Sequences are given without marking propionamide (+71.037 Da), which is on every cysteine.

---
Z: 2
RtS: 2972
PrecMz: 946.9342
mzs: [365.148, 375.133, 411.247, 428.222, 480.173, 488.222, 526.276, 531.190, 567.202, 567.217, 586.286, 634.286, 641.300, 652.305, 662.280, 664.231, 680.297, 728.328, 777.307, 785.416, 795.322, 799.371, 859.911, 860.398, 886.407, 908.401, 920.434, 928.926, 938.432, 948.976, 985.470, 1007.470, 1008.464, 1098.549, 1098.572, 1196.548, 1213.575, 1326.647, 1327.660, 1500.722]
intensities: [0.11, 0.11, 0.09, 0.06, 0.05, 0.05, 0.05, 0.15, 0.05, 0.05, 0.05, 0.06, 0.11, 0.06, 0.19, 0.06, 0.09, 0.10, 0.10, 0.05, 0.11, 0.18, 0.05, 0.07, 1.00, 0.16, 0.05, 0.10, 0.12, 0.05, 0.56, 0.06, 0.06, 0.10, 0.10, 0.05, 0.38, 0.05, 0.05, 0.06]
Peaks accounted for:
411.247,y(3)
526.276,y(4)
641.300,y(5)
728.328,y(6)
799.371,y(7)
886.407,y(8)
985.470,y(9)
1098.549,y(10)
1213.575,y(11)
1326.647,y(12)
1500.722,y(14)
859.911,y(16)++
480.173,b(5)
567.202,b(6)
680.297,b(7)
795.322,b(8)
908.401,b(9)
1007.470,b(10)
1196.548,y(11)-NH3
375.133,b(4)-H2O
662.280,b(7)-H2O
777.307,b(8)-H2O
938.432,p-NH3++
1327.660,y(12) isotope
Matches:
- SSSMSSIDLVSASDDVHR [high]
Error: -2.3 ppm | Cleavages seen: 13 of 17 | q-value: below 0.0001 | Protein match: Ceramide transfer protein (CERT1, Q9Y5P4) | Taxon: Homo sapiens | Precursor neutral mass: 1891.854 Da

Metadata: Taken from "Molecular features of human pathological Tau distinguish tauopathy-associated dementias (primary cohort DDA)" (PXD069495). The origin of the sample is Homo sapiens. Recorded for this sample: material: cerebral cortex; clinical group: chronic traumatic encephalopathy; extract: sarkosyl-insoluble fraction. Proteins were digested with trypsin. Mass spectrometer used: timsTOF Pro.